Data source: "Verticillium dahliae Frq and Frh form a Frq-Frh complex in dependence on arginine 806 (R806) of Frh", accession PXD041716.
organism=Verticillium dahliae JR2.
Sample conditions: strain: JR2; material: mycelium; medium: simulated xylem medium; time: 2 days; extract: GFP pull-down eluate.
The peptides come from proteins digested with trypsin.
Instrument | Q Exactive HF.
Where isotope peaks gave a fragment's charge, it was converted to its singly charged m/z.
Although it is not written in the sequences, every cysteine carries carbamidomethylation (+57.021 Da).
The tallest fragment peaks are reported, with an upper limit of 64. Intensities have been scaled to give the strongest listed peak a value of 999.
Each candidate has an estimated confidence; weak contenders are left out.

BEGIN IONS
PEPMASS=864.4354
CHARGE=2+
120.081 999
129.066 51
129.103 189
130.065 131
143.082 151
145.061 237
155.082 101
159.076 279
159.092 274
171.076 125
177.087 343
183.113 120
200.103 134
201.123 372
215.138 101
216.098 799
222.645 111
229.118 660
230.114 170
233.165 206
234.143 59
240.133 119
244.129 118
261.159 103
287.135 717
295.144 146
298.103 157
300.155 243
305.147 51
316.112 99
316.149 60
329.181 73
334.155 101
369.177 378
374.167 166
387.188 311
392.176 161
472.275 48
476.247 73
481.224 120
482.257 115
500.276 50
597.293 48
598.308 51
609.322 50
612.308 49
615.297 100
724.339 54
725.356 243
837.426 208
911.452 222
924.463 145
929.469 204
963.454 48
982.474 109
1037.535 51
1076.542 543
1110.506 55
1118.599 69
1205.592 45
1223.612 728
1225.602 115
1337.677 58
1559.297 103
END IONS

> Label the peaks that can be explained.
y2+ +AS	177.087
y4+ +GA	305.147
y5+ +S	392.176
b2+ +ID	229.118
b3+ +A	300.155
b4+ +S	387.188
b5+ +I	500.276
b6+ +D	615.297
b8+ +KW	929.469
b9+ +F	1076.542
b10+ +F	1223.612
b10++	612.308
y2-H2O+	159.076
y3-H2O+	230.114
y4-H2O+	287.135
y5-H2O+	374.167
b4-H2O+	369.177
b5-H2O+	482.257
b6-H2O+	597.293
b8-H2O+	911.452
b10-H2O+	1205.592
a2+	201.123
a5+	472.275
int. GA	129.066
int. AA	143.082
int. SG	145.061
int. GAA	200.103
int. SGA	216.098
int. FI-CO	233.165
int. DK	244.129
int. FI	261.159
int. FF	295.144
int. SID	316.149
int. ISGA	329.181
int. WF	334.155
int. WFF	481.224
int. KWFF	609.322
immonium F	120.081
immonium W	159.092

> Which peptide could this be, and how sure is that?
IDASIDKWFFISGAAS
How sure: 99%

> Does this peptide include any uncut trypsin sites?
The missed-cleavage count is 1, with no cut after K7.

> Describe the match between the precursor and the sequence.
Using the theoretical m/z of 864.4356, one obtains an error of -0.2 ppm.